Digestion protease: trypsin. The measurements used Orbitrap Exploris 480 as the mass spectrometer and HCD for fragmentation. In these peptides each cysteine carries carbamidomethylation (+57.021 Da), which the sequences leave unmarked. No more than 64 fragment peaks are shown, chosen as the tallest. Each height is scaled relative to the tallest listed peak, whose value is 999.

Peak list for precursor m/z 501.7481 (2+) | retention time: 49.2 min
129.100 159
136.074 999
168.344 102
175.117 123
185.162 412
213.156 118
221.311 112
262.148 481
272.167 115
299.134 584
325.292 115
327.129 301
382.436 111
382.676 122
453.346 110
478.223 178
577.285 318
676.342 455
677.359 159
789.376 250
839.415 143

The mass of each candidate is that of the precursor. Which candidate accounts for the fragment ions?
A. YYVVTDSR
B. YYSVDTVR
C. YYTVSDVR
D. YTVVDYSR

A. Per candidate, the matched b and y ions number 6 for A, 3 for B, 3 for C and 3 for D.

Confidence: 0.99
Identified fragments: {"175.12": "y(1)", "262.15": "y(2)", "478.22": "y(4)", "577.29": "y(5)", "839.42": "y(7)", "327.13": "b(2)", "299.13": "a(2)", "136.07": "immonium Y"}